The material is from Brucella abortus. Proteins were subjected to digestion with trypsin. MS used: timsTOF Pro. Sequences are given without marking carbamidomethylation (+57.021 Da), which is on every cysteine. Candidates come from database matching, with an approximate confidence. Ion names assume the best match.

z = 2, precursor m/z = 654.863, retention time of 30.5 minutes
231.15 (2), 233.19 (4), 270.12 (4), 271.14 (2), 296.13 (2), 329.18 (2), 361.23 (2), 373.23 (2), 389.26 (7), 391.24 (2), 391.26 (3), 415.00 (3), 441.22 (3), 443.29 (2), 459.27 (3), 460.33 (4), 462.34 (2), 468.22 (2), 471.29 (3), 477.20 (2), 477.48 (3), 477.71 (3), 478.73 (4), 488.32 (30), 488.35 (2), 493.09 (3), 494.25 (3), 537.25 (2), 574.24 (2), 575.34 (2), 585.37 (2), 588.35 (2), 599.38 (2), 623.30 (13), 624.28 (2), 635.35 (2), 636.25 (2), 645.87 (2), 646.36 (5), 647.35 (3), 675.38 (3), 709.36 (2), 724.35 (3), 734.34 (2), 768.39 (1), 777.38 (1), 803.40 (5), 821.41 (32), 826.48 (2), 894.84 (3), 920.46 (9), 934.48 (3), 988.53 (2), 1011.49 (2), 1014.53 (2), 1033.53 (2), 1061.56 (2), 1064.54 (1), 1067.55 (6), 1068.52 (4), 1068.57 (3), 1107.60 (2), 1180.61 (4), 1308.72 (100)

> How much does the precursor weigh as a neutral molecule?
1307.711 Da, where the mass equals 2 times (m/z − 1.00728).

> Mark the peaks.
y5 at 623.30 | y6 at 724.35 | y7 at 821.41 | y8 at 920.46 | y9 at 1067.55 | y10 at 1180.61 | b3 at 389.26 | b4 at 488.32 | b5 at 585.37 | b9 at 1061.56 | y7-H2O at 803.40 | b4-NH3 at 471.29 | prec-H2O²⁺ at 645.87 | prec-NH3²⁺ at 646.36 | prec at 1308.72

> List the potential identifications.
KLFVPTPYDTK (prob. 0.99)

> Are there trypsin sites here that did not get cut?
Missed cleavage count: 1; located after K1.